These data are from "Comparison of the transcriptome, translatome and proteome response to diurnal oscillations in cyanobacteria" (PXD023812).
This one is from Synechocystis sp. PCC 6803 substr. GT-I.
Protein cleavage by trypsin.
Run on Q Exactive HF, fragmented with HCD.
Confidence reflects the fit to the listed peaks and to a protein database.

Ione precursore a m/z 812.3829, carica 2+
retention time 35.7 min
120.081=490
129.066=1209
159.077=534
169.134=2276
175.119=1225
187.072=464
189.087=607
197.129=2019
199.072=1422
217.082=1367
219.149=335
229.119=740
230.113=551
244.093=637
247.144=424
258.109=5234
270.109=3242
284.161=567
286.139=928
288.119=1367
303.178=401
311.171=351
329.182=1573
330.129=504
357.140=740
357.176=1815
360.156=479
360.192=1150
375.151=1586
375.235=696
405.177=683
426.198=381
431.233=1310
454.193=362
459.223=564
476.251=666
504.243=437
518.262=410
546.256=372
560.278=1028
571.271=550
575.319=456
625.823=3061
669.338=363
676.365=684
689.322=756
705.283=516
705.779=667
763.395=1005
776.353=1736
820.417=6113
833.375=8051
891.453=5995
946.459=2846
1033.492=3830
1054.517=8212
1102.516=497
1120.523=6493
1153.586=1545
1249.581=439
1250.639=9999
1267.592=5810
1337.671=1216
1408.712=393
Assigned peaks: 120.081 F immonium, 129.066 b2, 175.119 y1, 230.113 a3, 258.109 b3, 286.139 internal-GEV, 303.178 y2, 329.182 a4, 357.176 b4, 431.233 y3, 476.251 a5, 504.243 b5, 560.278 y4, 689.322 y5, 776.353 y6, 833.375 y7, 946.459 y8, 1033.492 y9, 1102.516 y10-H2O, 1120.523 y10, 1249.581 y11-H2O, 1267.592 y11
ID: AGEVFSSLGSEEQQR, 0.99
Mods: none; Formula: C67H106N20O27; Monoisotopic mass: 1622.7536 Da; Backbone bonds with an ion: 13 of 14; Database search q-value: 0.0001; Protein: Slr1768 protein (slr1768, P73049); Protein positions: 130-144; Species: Synechocystis sp.